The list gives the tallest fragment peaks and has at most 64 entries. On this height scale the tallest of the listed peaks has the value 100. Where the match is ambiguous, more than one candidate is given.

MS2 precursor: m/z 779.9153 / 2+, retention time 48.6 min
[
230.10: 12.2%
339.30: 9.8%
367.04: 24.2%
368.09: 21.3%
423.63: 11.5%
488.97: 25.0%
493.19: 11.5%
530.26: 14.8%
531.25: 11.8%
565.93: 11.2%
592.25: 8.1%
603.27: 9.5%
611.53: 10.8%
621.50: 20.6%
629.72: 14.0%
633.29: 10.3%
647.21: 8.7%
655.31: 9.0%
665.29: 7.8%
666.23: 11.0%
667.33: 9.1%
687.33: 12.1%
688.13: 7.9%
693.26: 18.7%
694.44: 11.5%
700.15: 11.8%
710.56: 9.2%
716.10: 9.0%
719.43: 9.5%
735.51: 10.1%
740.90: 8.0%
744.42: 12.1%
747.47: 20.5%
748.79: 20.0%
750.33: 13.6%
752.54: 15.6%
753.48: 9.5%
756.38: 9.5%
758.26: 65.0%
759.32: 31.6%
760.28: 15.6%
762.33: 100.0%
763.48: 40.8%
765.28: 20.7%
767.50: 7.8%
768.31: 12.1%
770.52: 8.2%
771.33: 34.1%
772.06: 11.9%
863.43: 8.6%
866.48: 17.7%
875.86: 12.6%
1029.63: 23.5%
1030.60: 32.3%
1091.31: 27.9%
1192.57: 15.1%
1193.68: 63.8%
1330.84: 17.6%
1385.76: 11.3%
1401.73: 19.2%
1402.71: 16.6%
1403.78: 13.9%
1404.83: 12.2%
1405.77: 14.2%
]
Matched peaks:
666.23 → y5
866.48 → y7
1029.63 → y8
1192.57 → y9
367.04 → b1
530.26 → b2
693.26 → b3
611.53 → b8^2
762.33 → b4-18
339.30 → a1
665.29 → a3
763.48 → b4-18+i
Likeliest peptide: (tmt)-HYYSITINYR
Posterior probability: 99%
Formula: C70[13C]4H108N17[15N]O19
Share of listed intensity explained: 26%
Cleavages seen: 5 of 9
Protein match: 26S proteasome non-ATPase regulatory subunit 14 (PSMD14, O00487)
Precursor neutral mass: 1557.816 Da
Order not shown by the fragments: S4-I5, T6-N8, Y9-R10

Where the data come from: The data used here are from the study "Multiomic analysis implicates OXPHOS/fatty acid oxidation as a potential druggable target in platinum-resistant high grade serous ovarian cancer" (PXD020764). The sample analysed here came from Homo sapiens. Recorded for this sample: material: cells; health: high grade serous ovarian cancer; extract: acetyl-lysine peptide enrichment (acetylome); multiplexed conditions: cell line pairs (platinum-sensitive and resistant), carboplatin 8 h, 24 h or vehicle, plus bridge channel. Proteins were cut into peptides with trypsin. The mass spectrometer used was Orbitrap Fusion, with CID as the fragmentation method. MS2 resolution: low (0.5 m/z tolerance).